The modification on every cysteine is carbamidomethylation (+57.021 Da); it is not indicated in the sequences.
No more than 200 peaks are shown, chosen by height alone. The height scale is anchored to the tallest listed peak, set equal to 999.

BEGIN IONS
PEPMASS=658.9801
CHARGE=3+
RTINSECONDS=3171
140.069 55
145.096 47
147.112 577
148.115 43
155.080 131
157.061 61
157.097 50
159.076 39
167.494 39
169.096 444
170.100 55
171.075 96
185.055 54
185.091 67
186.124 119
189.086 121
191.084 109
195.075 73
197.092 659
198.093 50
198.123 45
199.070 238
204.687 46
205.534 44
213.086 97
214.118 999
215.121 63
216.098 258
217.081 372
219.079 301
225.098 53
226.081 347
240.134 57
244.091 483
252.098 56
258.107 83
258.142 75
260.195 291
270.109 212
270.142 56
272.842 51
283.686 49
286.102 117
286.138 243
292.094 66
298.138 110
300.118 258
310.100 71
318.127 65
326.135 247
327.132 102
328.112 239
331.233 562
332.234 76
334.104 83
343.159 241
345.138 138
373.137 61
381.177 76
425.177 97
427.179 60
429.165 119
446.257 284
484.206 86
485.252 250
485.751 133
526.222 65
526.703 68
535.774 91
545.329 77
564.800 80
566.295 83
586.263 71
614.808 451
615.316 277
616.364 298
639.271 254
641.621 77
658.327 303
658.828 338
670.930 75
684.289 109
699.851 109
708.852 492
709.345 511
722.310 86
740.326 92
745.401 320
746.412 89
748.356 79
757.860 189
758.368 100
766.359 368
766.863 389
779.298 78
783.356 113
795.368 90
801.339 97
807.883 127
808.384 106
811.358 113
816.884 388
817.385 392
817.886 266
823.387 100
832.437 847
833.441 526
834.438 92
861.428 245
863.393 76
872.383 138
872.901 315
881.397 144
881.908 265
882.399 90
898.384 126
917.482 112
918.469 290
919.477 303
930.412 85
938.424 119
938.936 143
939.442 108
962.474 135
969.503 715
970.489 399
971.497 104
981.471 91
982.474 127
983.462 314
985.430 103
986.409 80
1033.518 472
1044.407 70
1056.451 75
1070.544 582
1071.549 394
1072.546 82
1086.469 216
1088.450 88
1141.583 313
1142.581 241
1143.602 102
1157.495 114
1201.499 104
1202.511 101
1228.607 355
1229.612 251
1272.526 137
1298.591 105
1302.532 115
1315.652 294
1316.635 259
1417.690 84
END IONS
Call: VNETDTSSATHSEAVDALK
Probability correct: 99%
Mods: none
Monoisotopic mass: 1973.9178 Da
Explained intensity: 58%
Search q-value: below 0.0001
Source protein: DLG1 (MEDL_20733, A0A8S3RHZ5)
Measured neutral mass: 1973.918 Da
Order taken from the database: none
Annotation: 147.112 = y1 | 148.115 = y1 iso1 | 159.076 = int(SA) | 171.075 = int(TS-H2O) | 186.124 = a2 | 189.086 = int(TS) | 197.092 = b2-NH3 | 198.093 = b2-NH3 iso1 | 199.070 = int(TD-H2O) | 214.118 = b2 | 215.121 = b2 iso1 | 216.098 = int(NE-CO) | 217.081 = int(TD) | 225.098 = int(HS) | 226.081 = int(NE-H2O) | 244.091 = int(NE) | 260.195 = y2 | 286.138 = int(AVD) | 300.118 = int(TDT-H2O) | 318.127 = int(TDT) | 326.135 = b3-NH3 | 331.233 = y3 | 332.234 = y3 iso1 | 343.159 = b3 | 345.138 = int(NET) | 425.177 = int(HSEA) | 427.179 = b4-NH3 | 446.257 = y4 | 485.252 = y9(2+) | 485.751 = y9(2+) iso1 | 535.774 = y10(2+) | 545.329 = y5 | 614.808 = y12(2+) | 616.364 = y6 | 699.851 = y14-H2O(2+) | 708.852 = y14(2+) | 745.401 = y7 | 757.860 = y15-NH3(2+) | 758.368 = y15-NH3(2+) iso1 | 766.359 = y15(2+) | 766.863 = y15(2+) iso1 | 807.883 = y16-H2O(2+) | 808.384 = y16-H2O(2+) iso1 | 816.884 = y16(2+) | 817.385 = y16(2+) iso1 | 817.886 = y16(2+) iso2 | 832.437 = y8 | 833.441 = y8 iso1 | 834.438 = y8 iso2 | 872.901 = y17-NH3(2+) | 881.397 = y17(2+) | 938.424 = y18(2+) | 969.503 = y9 | 1070.544 = y10 | 1071.549 = y10 iso1 | 1072.546 = y10 iso2 | 1141.583 = y11 | 1142.581 = y11 iso1 | 1228.607 = y12 | 1229.612 = y12 iso1 | 1315.652 = y13

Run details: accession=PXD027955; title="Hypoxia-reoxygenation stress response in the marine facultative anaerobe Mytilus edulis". Sample from Mytilus edulis. Experimental condition: material: digestive gland mitochondria; extract: phosphoprotein enrichment; treatment: normoxic control. The proteins were cleaved with trypsin. The data come from Q Exactive.